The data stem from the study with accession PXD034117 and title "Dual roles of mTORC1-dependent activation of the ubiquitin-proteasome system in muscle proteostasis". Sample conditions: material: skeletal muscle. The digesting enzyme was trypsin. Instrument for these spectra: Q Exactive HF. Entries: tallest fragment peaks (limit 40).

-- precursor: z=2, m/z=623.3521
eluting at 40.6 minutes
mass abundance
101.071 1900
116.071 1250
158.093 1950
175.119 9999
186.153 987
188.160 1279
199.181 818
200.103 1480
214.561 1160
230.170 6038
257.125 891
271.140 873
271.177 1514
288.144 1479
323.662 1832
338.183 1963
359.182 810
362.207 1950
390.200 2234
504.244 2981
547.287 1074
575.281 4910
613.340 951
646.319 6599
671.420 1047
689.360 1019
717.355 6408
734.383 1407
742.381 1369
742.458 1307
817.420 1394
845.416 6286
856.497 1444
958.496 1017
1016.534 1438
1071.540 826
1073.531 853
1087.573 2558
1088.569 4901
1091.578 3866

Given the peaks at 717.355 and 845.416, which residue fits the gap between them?
They sit 128.061 apart, and that matches glutamine (Q) (residue mass 128.059).

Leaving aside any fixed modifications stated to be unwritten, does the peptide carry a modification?
Yes. To report: a TMT 6/10/11-plex tag on the N-terminus and carbamidomethylation on C1.

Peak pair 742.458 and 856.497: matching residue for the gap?
Here the gap is 114.039, a match for asparagine (N) with its residue mass of 114.043.

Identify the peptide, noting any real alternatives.
[TMT6plex]-C[Carbamidomethyl]NAAAQLIR
Certainty: 0.99

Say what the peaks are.
175.119 is y1; 671.420 is y6; 742.458 is y7; 856.497 is y8; 390.200 is b1; 504.244 is b2; 575.281 is b3; 646.319 is b4; 717.355 is b5; 845.416 is b6; 958.496 is b7; 158.093 is y1-NH3; 271.177 is y2-NH3; 362.207 is a1; 547.287 is a3; 689.360 is a5; 817.420 is a6; 200.103 is int AQ; 257.125 is int NAA; 271.140 is int AAQ; 101.071 is imm(Q); 230.170 is intact tag

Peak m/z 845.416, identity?
The ion at m/z 845.416 is b6, corresponding to the first 6 residues (CNAAAQ), charge 1+.

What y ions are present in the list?
y1, y6, y7 and y8.

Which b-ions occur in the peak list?
b1, b2, b3, b4, b5, b6 and b7.

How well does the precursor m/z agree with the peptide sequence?
Compared with the calculated m/z (623.3504), the error amounts to +2.7 ppm.